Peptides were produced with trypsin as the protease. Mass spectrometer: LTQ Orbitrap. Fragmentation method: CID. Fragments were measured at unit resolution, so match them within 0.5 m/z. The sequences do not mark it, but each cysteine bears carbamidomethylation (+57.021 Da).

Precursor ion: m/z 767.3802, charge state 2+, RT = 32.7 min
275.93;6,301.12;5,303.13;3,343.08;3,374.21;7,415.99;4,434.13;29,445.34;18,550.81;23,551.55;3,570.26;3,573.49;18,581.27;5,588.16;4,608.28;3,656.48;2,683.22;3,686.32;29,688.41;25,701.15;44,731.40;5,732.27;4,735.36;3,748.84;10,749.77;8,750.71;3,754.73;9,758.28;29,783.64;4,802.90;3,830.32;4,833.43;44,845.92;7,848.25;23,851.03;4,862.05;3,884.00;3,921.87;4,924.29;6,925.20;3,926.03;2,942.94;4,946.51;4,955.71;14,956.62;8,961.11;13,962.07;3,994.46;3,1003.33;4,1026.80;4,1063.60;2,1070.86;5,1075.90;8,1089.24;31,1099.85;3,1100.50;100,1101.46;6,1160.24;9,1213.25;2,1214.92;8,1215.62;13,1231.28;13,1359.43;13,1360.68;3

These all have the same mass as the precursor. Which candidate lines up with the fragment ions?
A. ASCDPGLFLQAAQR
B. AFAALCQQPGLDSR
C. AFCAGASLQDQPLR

Answer: A (ASCDPGLFLQAAQR). b and y ions matched: 23 for A, 2 for B and 3 for C.

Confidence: confident, 99%
Marked peaks: 301.12 -> b3-H2O, 303.13 -> y2, 374.21 -> y3, 415.99 -> b4-H2O, 434.13 -> b4, 445.34 -> y4, 550.81 -> y10(2+), 570.26 -> b6-H2O, 573.49 -> y5, 588.16 -> b6, 608.28 -> y11(2+), 683.22 -> b7-H2O, 686.32 -> y6, 688.41 -> y12(2+), 701.15 -> b7, 758.28 -> precursor-H2O(2+), 830.32 -> b8-H2O, 833.43 -> y7, 848.25 -> b8, 946.51 -> y8, 961.11 -> b9, 962.07 -> b9 M+1, 1003.33 -> y9, 1089.24 -> b10, 1100.50 -> y10, 1101.46 -> y10 M+1, 1160.24 -> b11, 1215.62 -> y11, 1231.28 -> b12, 1359.43 -> b13